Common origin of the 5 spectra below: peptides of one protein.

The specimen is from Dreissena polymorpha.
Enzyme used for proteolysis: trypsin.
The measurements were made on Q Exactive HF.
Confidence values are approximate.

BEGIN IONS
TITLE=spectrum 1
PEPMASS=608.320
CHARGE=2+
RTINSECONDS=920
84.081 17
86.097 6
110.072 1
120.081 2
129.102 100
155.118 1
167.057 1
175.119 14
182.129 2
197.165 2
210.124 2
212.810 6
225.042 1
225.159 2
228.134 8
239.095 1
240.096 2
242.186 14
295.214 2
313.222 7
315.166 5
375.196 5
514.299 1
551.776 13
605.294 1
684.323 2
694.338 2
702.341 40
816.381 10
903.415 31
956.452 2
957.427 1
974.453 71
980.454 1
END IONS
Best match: LKASNPTEAER
P(correct): 0.99
Peaks accounted for:
imm. K-NH3: 84.081
imm. L/I: 86.097
y1: 175.119
b2-NH3: 225.159
b2: 242.186
b3-H2O: 295.214
b3: 313.222
y3: 375.196
b5: 514.299
y10 2+: 551.776
y6: 702.341
y7: 816.381
y8: 903.415
y9-NH3: 957.427
y9: 974.453

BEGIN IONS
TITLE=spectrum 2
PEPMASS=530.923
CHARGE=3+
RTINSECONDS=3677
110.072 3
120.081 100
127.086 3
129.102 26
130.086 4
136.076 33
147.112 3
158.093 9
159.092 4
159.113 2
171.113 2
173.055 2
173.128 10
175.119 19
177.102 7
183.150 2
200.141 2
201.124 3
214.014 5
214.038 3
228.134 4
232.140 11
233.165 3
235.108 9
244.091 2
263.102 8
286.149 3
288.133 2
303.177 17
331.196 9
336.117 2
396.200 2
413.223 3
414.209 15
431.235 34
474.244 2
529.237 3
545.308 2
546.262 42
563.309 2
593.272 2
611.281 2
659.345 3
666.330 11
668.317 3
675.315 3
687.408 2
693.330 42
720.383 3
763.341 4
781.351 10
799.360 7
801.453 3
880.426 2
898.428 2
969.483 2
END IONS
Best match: DGYKFTSVFDQAGR
P(correct): 0.99
Peaks accounted for:
imm. F: 120.081
imm. Y: 136.076
y1-NH3: 158.093
b2: 173.055
y1: 175.119
y2: 232.140
int. FD-CO: 235.108
int. DQ: 244.091
int. FD: 263.102
y3-NH3: 286.149
y3: 303.177
b3: 336.117
y4-H2O: 413.223
y4-NH3: 414.209
y4: 431.235
y5-NH3: 529.237
y5: 546.262
b5-H2O: 593.272
b5: 611.281
y6-H2O: 675.315
y6: 693.330
b7-H2O: 781.351
b7: 799.360
b8-H2O: 880.426
b8: 898.428

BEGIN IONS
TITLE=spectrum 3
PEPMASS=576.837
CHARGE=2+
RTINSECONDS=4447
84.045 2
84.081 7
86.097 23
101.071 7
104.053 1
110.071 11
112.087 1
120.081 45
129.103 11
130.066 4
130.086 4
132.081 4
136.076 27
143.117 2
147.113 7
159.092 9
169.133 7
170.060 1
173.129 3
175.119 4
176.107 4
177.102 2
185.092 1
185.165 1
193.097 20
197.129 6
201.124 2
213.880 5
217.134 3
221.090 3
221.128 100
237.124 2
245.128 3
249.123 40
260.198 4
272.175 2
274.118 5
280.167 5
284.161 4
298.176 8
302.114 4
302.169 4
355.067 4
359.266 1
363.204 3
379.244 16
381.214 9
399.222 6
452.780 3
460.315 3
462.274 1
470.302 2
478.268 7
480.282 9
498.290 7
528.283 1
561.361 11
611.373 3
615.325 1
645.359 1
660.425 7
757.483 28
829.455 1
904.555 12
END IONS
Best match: TFFPVTTVLK
P(correct): 0.99
Peaks accounted for:
imm. K-NH3: 84.081
imm. L/I: 86.097
imm. F: 120.081
y1-H2O: 129.103
y1-NH3: 130.086
y1: 147.113
int. PV-CO: 169.133
int. VT-CO: 173.129
int. PV: 197.129
int. VT: 201.124
int. FP-CO: 217.134
a2: 221.128
int. FP: 245.128
b2: 249.123
y2: 260.198
y5-H2O 2+: 272.175
int. PVT-H2O: 280.167
int. VTT-H2O: 284.161
int. PVT: 298.176
int. VTT: 302.169
y3: 359.266
y7 2+: 379.244
int. PVTT: 399.222
y8 2+: 452.780
y4: 460.315
int. PVTTV: 498.290
y5: 561.361
int. PVTTVL: 611.373
y6: 660.425
y7: 757.483
y8: 904.555

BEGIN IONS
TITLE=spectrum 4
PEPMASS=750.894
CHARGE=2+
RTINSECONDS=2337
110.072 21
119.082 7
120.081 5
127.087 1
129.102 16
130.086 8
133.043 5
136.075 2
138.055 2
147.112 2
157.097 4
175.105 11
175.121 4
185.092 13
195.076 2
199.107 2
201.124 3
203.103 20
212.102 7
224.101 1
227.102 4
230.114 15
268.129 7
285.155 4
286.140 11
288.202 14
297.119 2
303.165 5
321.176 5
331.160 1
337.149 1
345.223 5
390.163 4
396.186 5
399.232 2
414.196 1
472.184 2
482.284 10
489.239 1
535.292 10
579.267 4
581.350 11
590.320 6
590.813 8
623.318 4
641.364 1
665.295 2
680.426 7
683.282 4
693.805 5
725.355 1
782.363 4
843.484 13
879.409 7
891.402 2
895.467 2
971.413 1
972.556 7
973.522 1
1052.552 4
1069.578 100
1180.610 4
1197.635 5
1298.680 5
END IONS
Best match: TTTQPEYVVHGLR
P(correct): 0.99
Peaks accounted for:
imm. H: 110.072
imm. Y: 136.075
a2: 175.105
y1: 175.121
b2-H2O: 185.092
int. PE-CO: 199.107
b2: 203.103
int. TQ-H2O: 212.102
int. PE: 227.102
int. TQ: 230.114
b3-H2O: 286.140
y2: 288.202
int. TTQ: 331.160
y3: 345.223
int. PEY: 390.163
b4-H2O: 414.196
y4: 482.284
y9 2+: 535.292
y5: 581.350
y10-H2O 2+: 590.320
y10-NH3 2+: 590.813
y6: 680.426
y7: 843.484
y9-NH3: 1052.552
y9: 1069.578
y10-NH3: 1180.610
y10: 1197.635
y11: 1298.680

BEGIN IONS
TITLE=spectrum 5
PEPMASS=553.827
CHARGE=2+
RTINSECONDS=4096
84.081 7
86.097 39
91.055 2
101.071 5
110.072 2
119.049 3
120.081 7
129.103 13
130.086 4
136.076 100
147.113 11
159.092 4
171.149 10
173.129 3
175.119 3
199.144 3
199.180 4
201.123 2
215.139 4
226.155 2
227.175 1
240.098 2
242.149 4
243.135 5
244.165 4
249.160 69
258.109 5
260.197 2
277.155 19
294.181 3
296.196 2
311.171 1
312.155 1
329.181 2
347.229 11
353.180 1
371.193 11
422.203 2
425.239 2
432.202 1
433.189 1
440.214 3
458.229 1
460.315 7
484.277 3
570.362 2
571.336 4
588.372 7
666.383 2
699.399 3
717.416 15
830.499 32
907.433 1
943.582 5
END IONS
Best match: YLLEQLSIK
P(correct): 0.99
Peaks accounted for:
imm. K-NH3: 84.081
imm. L/I: 86.097
imm. Q: 101.071
y1-H2O: 129.103
y1-NH3: 130.086
imm. Y: 136.076
y1: 147.113
int. LS-CO: 173.129
int. LL-CO: 199.180
int. LS: 201.123
int. LE-CO: 215.139
int. LL: 227.175
int. EQ-H2O: 240.098
int. QL: 242.149
int. LE: 243.135
a2: 249.160
int. EQ: 258.109
y2: 260.197
b2: 277.155
int. QLS-H2O: 311.171
int. QLS: 329.181
y3: 347.229
int. LEQ-H2O: 353.180
int. LEQ: 371.193
y4: 460.315
int. LLEQ: 484.277
y5-H2O: 570.362
y5: 588.372
y6-H2O: 699.399
y6: 717.416
y7: 830.499
y8: 943.582

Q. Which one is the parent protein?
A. beta-N-acetylhexosaminidase (DPMN_001001, A0A9D4MGY9).

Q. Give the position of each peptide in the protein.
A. TTTQPEYVVHGLR (89-101), DGYKFTSVFDQAGR (294-307), TFFPVTTVLK (360-369), LKASNPTEAER (483-493), YLLEQLSIK (581-589).

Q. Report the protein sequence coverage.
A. The peptides cover 57 of the 995 residues, i.e. 6%.